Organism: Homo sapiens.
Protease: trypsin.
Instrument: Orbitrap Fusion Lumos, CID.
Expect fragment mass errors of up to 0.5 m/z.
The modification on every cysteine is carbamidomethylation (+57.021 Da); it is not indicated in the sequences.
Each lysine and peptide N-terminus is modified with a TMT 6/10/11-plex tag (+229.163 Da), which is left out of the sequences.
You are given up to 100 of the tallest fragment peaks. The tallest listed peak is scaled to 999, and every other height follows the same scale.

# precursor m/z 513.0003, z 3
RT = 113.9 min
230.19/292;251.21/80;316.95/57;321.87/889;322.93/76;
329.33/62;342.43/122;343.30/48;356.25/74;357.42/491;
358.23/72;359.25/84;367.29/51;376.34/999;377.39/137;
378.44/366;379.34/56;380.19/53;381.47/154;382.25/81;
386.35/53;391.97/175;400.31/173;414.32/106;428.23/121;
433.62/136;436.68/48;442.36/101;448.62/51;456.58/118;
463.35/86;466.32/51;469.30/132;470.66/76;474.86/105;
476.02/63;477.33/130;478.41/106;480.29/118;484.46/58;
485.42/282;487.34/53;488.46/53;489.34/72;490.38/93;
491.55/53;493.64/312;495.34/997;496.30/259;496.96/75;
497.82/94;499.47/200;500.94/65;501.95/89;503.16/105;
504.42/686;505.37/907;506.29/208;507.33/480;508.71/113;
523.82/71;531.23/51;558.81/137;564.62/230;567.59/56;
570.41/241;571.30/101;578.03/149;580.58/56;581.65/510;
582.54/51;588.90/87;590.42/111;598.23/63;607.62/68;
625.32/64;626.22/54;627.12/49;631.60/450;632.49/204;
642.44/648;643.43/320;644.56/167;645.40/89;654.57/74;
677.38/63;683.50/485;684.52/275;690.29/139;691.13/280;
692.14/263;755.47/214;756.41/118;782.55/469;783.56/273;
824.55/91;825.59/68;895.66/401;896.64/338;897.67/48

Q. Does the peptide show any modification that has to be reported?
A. None.

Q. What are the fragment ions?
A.
321.87 y3++
342.43 b4++
359.25 y1-NH3+
376.34 y1+
377.39 y1+ 13C
378.44 y4++
391.97 b5++
414.32 a2+
442.36 b2+
484.46 y6++
487.34 y2-H2O+
505.37 y2+
506.29 y2+ 13C
507.33 prec-H2O+++
570.41 b3+
571.30 b3+ 13C
581.65 b8++
642.44 y3+
643.43 y3+ 13C
683.50 b4+
684.52 b4+ 13C
755.47 y4+
756.41 y4+ 13C
782.55 b5+
783.56 b5+ 13C
895.66 b6+

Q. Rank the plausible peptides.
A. IVQLVLHEK
Assignment confidence: near certain, 99%
Close rivals: -

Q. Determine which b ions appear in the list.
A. b2, b3, b4, b5, b6 and b8.

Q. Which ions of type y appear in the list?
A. y1, y2, y3, y4 and y6.